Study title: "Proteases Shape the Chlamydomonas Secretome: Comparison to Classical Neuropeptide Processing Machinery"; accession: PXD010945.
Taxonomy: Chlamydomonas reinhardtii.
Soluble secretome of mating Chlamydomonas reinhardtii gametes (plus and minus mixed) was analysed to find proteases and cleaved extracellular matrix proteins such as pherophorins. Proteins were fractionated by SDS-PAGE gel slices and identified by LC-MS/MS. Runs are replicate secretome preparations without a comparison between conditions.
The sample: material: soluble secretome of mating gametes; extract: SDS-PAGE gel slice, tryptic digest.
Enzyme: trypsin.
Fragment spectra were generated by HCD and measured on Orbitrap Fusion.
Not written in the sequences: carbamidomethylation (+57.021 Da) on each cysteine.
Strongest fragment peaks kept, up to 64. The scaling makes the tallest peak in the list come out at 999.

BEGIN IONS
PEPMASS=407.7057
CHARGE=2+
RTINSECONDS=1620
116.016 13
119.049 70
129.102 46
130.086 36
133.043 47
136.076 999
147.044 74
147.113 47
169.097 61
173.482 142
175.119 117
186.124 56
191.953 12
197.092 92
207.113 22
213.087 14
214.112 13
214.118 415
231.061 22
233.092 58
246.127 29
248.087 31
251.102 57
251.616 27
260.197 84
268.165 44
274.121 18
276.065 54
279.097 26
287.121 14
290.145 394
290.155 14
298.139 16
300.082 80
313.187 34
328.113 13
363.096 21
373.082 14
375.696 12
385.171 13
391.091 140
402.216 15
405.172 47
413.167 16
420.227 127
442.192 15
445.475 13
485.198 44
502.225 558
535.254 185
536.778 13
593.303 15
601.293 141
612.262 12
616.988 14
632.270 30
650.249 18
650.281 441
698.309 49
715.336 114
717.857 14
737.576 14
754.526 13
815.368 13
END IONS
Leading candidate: VNVPDDR
Estimated confidence: 99%
Mods: none
Elemental formula: C33H55N11O13
Theoretical neutral mass: 813.3981 Da
Mass error: -1.5 ppm
Intensity explained: 39%
Bonds covered: 6 of 6
From protein: Obg-like ATPase 1 (CHLRE_02g104900v5, A8I495)
Measured neutral mass: 813.397 Da
Fragment matches: 175.119 is y1, 290.145 is y2, 405.172 is y3, 502.225 is y4, 251.616 is y4^2, 601.293 is y5, 715.336 is y6, 214.118 is b2, 313.187 is b3, 485.198 is y4-NH3, 698.309 is y6-NH3, 197.092 is b2-NH3, 186.124 is a2, 328.113 is PDD internal